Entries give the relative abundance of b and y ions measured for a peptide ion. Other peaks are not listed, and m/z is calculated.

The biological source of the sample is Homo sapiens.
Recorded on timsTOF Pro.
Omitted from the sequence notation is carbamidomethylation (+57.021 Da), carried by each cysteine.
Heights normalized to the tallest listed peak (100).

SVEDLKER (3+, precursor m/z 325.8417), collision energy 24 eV
273.174 85 y4^2
304.162 100 y2
432.257 57 y3
545.341 56 y4
660.367 78 y5
789.410 50 y6

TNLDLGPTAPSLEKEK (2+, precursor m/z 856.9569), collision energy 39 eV
404.250 94 y3
444.209 52 b4
533.293 30 y4
557.293 83 b5
883.452 100 b9
901.499 65 y8
1156.621 79 y11

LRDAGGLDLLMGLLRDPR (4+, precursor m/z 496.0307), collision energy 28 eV
272.172 65 y2
479.269 73 y8^2
513.278 71 b5
570.299 100 b6
683.383 65 b7
798.410 16 b8

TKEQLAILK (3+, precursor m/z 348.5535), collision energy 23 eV
260.197 59 y2
359.193 81 b3
373.281 32 y3
444.318 62 y4
487.251 100 b4

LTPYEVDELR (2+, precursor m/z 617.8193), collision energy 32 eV
417.246 27 y3
532.273 18 y4
631.341 100 y5
760.384 69 y6
923.447 38 y7
1020.500 49 y8

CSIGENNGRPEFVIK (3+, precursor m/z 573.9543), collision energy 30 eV
260.197 52 y2
359.265 29 y3
361.154 26 b3
506.334 51 y4
651.844 57 y11^2
680.354 100 y12^2
732.429 49 y6
736.896 62 y13^2
775.304 56 b7
780.412 73 y14^2
1359.702 12 y12

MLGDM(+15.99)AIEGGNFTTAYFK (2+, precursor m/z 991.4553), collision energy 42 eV
294.181 51 y2
417.180 6 b4
457.245 38 y3
528.282 5 y4
564.216 34 b5
629.329 100 y5
635.253 95 b6
730.377 14 y6
748.337 71 b7
877.379 46 b8
934.401 29 b9
991.422 37 b10
991.488 17 y8
1048.510 42 y9
1105.531 40 y10
1234.574 15 y11
1347.658 30 y12